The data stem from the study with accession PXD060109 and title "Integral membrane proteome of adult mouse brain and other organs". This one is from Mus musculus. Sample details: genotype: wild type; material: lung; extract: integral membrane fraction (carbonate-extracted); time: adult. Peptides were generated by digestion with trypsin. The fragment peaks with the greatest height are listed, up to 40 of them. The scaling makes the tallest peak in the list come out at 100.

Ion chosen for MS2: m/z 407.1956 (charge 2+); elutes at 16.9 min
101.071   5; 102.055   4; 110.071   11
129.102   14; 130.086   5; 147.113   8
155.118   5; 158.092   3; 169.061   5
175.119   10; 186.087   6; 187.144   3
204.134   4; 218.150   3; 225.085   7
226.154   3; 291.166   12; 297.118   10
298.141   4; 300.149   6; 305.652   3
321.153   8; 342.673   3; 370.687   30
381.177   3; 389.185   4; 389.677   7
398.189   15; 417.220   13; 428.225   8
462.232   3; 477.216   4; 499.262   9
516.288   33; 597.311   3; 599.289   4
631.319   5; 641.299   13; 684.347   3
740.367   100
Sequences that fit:
#1 EGQAHSGK - 99%
Modifications: none
Monoisotopic mass: 812.3777 Da
Cleavages seen: 6 of 7
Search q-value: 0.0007
Precursor neutral mass: 812.377 Da
Peptide ends: one end was not made by the enzyme
Order not fixed by the main ion series: G2-Q3
Explained peaks: 398.189 is prec-H2O²⁺; 129.102 is y1-H2O; 291.166 is y3; 110.071 is imm. H; 297.118 is b3-H2O; 499.262 is y5; 428.225 is y4; 147.113 is y1; 101.071 is imm. Q; 130.086 is y1-NH3; 169.061 is b2-H2O; 102.055 is a1; 204.134 is y2; 342.673 is y7²⁺; 684.347 is y7; 305.652 is y6-NH3²⁺